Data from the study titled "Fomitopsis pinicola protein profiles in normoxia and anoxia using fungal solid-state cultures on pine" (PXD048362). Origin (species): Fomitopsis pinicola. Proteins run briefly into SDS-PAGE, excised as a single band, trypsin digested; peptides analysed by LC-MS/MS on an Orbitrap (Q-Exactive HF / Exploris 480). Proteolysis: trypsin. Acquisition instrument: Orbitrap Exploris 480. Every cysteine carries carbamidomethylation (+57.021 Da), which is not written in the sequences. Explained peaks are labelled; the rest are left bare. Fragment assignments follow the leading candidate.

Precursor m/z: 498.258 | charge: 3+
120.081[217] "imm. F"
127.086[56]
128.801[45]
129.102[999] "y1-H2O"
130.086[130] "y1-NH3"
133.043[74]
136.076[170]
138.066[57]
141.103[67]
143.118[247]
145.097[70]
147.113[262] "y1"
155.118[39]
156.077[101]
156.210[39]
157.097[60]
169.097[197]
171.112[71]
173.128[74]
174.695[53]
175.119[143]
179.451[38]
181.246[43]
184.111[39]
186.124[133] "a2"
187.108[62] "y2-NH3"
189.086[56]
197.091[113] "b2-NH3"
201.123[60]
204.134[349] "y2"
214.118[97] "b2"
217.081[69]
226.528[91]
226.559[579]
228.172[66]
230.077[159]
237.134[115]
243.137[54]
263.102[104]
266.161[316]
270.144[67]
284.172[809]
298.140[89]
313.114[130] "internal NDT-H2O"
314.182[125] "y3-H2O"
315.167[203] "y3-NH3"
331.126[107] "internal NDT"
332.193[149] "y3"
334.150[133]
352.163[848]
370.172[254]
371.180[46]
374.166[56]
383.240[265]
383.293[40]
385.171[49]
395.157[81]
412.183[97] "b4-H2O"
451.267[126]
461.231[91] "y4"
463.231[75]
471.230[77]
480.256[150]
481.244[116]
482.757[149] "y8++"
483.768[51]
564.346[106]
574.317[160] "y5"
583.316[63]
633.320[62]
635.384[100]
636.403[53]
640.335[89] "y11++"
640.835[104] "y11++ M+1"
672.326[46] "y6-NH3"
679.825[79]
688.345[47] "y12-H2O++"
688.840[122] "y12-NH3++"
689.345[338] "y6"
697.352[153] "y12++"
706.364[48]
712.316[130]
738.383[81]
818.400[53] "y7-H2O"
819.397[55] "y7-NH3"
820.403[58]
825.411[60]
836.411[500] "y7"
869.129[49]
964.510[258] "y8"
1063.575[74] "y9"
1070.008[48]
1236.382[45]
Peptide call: VNDTVKFDLEQGK
Confidence: 0.99
Other possibilities: none found
Modified residues: none
Calculated mass: 1491.7569 Da
Matched intensity: 41%
Order taken from the database: D3-T4